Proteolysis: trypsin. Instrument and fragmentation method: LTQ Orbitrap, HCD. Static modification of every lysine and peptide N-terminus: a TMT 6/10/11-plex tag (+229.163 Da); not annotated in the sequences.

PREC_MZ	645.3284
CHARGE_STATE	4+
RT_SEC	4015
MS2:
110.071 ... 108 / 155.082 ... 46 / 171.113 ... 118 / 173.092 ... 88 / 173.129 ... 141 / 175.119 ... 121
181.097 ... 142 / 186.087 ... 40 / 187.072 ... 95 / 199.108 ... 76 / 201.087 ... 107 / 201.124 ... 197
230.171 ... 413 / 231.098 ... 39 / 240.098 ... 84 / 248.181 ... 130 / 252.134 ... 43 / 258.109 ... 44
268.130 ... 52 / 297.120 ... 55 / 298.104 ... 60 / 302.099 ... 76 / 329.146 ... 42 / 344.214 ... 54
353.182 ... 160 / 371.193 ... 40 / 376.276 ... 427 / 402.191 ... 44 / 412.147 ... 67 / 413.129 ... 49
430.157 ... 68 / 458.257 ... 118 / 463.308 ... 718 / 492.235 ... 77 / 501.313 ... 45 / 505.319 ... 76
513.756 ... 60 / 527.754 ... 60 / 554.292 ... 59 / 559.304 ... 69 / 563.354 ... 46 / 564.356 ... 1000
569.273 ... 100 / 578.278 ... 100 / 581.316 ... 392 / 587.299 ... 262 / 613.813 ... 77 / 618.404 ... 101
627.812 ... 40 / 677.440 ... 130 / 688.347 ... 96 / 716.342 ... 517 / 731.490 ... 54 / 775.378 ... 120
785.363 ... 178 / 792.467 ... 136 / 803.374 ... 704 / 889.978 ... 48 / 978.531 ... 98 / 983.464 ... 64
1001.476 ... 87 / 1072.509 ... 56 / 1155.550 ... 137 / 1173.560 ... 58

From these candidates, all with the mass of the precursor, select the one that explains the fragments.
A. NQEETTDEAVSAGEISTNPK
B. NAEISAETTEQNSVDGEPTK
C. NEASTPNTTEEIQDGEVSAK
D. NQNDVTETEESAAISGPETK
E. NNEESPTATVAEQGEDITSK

The answer is E, NNEESPTATVAEQGEDITSK. Matching the b and y ions to the spectrum gives 2 for A, 2 for B, 2 for C, 2 for D and 14 for E.

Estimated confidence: 99%
Peaks accounted for:
ion	m/z
y1	376.276
y2	463.308
y3	564.356
y4	677.440
y5	792.467
y7	978.531
b1	344.214
b2	458.257
b3	587.299
b4	716.342
b5	803.374
b7	1001.476
b8	1072.509
b9	1173.560
b5-H2O	785.363
b7-H2O	983.464
b9-H2O	1155.550
a3	559.304
a4	688.347
a5	775.378
TA-H2O internal	155.082
VA internal	171.113
TA internal	173.092
TV-CO internal	173.129
PT-H2O internal	181.097
QG internal	186.087
GE internal	187.072
PT internal	199.108
AE internal	201.087
TV internal	201.124
EQ-H2O internal	240.098
EQ internal	258.109
GED internal	302.099
AEQ internal	329.146
PTAT internal	371.193
QGED internal	430.157
tag ion	230.171